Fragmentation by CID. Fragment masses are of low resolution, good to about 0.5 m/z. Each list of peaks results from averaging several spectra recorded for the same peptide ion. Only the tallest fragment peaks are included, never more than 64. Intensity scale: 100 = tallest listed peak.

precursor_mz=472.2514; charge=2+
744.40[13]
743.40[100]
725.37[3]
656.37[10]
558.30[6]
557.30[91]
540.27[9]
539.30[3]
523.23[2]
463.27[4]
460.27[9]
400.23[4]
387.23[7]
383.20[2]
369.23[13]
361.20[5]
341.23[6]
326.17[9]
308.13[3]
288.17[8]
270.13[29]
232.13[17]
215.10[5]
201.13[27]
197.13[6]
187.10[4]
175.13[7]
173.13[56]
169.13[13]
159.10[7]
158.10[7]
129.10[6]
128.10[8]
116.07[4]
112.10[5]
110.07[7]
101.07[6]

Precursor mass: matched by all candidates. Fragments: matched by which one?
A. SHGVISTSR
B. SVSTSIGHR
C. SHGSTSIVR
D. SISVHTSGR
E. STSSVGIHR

Best fit: D
b and y ions matched to peaks: 2 for A, 3 for B, 5 for C, 8 for D and 1 for E.

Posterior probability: 99%
Peak labels: 110.07 is immonium H, 158.10 is y1-NH3, 173.13 is a2, 175.13 is y1, 201.13 is b2, 215.10 is y2-NH3, 232.13 is y2, 270.13 is b3-H2O, 288.17 is b3, 369.23 is b4-H2O, 387.23 is b4, 463.27 is precursor-H2O++, 539.30 is y5-H2O, 540.27 is y5-NH3, 557.30 is y5, 558.30 is y5 isotope, 656.37 is y6, 725.37 is y7-H2O, 743.40 is y7, 744.40 is y7 isotope